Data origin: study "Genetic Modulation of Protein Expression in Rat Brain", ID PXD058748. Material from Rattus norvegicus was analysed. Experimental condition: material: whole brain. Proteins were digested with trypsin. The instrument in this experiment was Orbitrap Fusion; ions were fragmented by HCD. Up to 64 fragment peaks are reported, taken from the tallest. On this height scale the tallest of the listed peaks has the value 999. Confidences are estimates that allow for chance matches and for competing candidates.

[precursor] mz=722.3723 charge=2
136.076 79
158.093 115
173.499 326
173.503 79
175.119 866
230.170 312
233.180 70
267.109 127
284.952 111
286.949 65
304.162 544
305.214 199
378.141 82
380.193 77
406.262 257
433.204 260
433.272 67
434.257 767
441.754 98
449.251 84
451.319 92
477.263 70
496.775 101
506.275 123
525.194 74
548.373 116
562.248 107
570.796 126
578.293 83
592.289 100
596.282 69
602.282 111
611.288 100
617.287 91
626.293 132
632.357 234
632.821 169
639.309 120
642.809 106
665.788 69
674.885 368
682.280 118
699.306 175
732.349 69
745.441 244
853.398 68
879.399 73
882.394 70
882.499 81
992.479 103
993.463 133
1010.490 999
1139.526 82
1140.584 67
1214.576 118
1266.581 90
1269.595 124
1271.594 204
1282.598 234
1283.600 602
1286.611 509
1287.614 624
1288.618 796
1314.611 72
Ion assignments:
158.093,y1-NH3
175.119,y1
267.109,int HE
304.162,y2
305.214,cleaved tag
380.193,int IHE
406.262,a1
433.204,y3
434.257,b1
441.754,b5++
449.251,int PTIH
506.275,b6++
525.194,int HEEE
562.248,y4
570.796,b7++
578.293,int PTIHE
632.357,b3
682.280,y5-NH3
699.306,y5
745.441,b4
882.499,b5
992.479,y8-H2O
993.463,y8-NH3
1010.490,y8
1140.584,b7
Potential peptides:
1. [TMTpro]-EPTIHEEER | 0.99
Mass error: -1.8 ppm; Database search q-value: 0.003; Protein: Voltage-dependent R-type calcium channel subunit alpha-1E (Cacna1e, Q07652); Protein positions: 921-929; Residues the ladder does not order: P2-T3